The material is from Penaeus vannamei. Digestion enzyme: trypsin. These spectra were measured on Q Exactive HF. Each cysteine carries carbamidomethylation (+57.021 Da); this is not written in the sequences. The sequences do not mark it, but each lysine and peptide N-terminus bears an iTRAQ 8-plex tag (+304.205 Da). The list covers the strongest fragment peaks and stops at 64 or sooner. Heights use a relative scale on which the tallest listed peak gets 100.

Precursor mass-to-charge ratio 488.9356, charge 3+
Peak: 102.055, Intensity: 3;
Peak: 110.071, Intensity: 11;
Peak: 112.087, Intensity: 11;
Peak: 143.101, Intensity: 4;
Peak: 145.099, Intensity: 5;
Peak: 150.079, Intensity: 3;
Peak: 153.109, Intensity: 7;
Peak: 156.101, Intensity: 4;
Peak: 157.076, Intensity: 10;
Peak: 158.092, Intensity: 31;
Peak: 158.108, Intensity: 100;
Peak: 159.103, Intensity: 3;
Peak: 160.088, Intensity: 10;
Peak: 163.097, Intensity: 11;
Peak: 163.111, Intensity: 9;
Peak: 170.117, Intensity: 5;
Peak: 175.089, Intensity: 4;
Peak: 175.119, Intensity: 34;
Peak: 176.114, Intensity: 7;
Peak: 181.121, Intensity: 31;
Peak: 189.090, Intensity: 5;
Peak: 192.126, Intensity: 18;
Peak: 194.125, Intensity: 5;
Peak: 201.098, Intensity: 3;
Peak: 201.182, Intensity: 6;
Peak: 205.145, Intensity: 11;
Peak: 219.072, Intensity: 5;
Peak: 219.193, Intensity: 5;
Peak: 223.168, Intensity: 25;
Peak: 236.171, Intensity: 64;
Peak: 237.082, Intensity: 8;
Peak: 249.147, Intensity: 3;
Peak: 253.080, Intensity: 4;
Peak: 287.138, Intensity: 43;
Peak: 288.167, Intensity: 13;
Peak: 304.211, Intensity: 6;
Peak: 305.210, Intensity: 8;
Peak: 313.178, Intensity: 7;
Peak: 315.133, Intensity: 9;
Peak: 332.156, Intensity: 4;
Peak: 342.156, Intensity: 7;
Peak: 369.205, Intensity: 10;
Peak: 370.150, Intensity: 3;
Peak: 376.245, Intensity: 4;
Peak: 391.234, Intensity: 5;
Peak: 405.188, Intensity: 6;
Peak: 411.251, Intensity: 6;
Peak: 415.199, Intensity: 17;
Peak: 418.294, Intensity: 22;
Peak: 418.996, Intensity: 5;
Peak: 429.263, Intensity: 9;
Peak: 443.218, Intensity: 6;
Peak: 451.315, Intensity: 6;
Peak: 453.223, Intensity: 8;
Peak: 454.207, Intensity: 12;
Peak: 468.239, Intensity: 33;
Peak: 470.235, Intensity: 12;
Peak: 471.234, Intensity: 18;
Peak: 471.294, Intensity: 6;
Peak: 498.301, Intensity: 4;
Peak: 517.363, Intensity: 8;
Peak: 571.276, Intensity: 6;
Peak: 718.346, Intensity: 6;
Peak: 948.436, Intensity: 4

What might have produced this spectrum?
LVTEFQHMR
Posterior probability: 0.99

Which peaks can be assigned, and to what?
175.119 y1 +R
443.218 y3 +HM
571.276 y4 +Q
718.346 y5 +F
948.436 y7 +TE
418.294 b1 +L
517.363 b2 +V
158.092 y1-17
102.055 E immonium
110.071 H immonium
112.087 R-17 immonium
305.210 intact tag

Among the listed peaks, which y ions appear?
y1, y3, y4, y5 and y7.

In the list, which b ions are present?
b1 and b2.

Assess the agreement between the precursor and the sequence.
The mass error is -0.8 ppm, as the calculated m/z is 488.9360.

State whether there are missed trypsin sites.
No missed sites.